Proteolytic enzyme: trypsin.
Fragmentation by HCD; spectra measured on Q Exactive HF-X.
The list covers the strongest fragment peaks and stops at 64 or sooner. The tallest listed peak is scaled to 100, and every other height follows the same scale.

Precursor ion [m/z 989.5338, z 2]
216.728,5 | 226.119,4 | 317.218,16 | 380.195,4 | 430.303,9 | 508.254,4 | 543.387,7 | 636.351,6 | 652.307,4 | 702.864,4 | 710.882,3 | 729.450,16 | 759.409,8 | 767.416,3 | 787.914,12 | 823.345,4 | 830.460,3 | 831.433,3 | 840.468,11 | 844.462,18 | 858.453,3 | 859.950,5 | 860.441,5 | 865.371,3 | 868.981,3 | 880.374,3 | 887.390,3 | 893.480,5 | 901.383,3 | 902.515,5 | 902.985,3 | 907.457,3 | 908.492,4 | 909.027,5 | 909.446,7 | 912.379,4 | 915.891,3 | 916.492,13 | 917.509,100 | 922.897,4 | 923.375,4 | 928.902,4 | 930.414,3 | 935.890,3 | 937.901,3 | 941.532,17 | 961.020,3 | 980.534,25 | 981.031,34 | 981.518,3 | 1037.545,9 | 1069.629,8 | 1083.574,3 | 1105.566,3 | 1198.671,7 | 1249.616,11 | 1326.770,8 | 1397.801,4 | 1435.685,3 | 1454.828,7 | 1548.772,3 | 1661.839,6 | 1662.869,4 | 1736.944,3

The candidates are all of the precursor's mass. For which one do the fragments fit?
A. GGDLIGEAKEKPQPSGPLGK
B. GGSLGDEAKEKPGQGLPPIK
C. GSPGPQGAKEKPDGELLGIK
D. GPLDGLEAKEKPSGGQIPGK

C: GSPGPQGAKEKPDGELLGIK.

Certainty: 99%
Peak assignments:
mz,ion
317.22,y3
430.30,y4
543.39,y5
729.45,y7
941.53,y9
1069.63,y10
1198.67,y11
1326.77,y12
1397.80,y13
1454.83,y14
840.47,y16++
1736.94,y17
868.98,y17++
917.51,y18++
961.02,y19++
652.31,b8
909.45,b10
1037.55,b11
1249.62,b13
1435.69,b15
1548.77,b16
1661.84,b17
831.43,b17++
859.95,b18++
916.49,b19++
908.49,y18-H2O++
980.53,parent-H2O++
981.03,parent-NH3++
226.12,int PQ
380.20,int PGPQ
508.25,int PGPQGA